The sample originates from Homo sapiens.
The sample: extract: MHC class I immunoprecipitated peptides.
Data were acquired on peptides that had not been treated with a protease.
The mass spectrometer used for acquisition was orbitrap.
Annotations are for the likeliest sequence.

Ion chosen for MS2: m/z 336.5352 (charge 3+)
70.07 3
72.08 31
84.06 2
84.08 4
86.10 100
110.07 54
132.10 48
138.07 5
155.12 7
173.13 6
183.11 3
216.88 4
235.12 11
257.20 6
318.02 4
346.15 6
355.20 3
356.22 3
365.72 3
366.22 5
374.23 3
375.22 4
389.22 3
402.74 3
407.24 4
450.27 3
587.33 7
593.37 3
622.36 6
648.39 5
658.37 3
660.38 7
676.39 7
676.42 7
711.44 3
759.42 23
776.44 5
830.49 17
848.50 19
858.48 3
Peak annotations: imm(P) 70.07; imm(V) 72.08; imm(K-NH3) 84.08; imm(L/I) 86.10; imm(H) 110.07; y1 132.10; b2 235.12; b3-H2O 346.15; int PEK 355.20; b7(2+) 389.22; b5-H2O 587.33; a6 648.39; b6-H2O 658.37; b6 676.39; b7-H2O 759.42; b8-H2O 858.48
Possible peptides:
#1 HPEKLATVL (0.99)
Modifications: none | Monoisotopic mass: 1006.5811 Da | Error: +2.6 ppm | Backbone bonds with an ion: 4 of 8 | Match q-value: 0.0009 | Taxon: Homo sapiens | Measured neutral mass: 1006.584 Da